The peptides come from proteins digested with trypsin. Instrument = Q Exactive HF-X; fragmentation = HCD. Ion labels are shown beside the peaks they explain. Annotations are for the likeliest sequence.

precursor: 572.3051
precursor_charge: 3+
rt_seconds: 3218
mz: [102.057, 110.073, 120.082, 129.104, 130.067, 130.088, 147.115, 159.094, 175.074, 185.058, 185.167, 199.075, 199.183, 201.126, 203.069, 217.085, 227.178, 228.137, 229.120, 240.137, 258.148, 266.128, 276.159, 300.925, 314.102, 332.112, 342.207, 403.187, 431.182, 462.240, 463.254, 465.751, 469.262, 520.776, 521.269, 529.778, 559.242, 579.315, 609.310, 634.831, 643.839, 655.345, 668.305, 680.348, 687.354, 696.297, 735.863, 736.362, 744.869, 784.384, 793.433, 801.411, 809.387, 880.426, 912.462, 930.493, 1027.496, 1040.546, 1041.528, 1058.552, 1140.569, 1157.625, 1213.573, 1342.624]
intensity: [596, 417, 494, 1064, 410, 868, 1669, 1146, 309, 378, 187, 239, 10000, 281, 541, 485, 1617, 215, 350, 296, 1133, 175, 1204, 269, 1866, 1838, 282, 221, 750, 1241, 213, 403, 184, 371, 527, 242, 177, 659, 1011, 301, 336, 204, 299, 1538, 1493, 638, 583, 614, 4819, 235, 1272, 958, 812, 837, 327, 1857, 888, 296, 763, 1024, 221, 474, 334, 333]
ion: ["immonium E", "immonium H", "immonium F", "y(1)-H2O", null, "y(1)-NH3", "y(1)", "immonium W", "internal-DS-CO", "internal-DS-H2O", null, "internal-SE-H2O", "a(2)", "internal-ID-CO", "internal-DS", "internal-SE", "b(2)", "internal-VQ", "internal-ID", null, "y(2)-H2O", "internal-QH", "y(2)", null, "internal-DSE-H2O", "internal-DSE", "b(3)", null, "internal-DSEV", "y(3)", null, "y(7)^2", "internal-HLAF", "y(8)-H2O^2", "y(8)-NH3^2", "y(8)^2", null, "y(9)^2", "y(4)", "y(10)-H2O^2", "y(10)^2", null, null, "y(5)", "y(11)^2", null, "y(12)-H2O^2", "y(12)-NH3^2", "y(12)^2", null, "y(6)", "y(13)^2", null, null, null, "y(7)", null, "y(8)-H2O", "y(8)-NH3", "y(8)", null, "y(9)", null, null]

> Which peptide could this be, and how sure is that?
1) LIDSEVQHLAFWEK 99%

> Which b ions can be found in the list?
b2 and b3.

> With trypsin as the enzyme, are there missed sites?
Zero.